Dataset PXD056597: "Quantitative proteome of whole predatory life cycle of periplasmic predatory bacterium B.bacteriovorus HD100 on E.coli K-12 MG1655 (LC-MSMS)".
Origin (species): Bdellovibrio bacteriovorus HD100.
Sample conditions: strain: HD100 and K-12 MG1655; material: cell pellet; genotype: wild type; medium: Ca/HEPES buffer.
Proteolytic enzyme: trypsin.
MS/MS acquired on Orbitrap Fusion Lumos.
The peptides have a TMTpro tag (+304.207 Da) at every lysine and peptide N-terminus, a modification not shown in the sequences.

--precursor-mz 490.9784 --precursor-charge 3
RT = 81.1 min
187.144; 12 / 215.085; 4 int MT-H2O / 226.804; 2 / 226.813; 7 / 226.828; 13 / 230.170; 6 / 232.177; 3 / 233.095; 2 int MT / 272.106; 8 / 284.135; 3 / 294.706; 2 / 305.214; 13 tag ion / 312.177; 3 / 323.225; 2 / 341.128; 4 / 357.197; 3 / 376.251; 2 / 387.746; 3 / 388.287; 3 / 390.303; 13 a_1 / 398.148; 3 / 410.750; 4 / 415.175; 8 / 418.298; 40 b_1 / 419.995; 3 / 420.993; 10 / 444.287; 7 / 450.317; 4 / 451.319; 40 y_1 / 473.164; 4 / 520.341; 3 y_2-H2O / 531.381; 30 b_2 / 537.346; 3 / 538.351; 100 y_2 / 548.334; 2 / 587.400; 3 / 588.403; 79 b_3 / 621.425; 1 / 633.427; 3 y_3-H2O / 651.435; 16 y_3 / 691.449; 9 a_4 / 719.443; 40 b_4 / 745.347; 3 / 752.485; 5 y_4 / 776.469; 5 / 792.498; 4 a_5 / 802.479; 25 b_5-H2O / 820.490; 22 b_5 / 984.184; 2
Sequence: ILGMTLSK
Confidence in the match: almost certain, 99%
Modified residues: only the fixed ones | Molecular formula: C54[13C]14H121N11[15N]4O17S | Share of listed intensity explained: 77% | Protein match: histidine kinase (pilS, Q6MMW1) | Location: 267-274 | Protein's organism: Bdellovibrio bacteriovorus | Neutral mass: 1469.913 Da | Residues the ladder does not order: none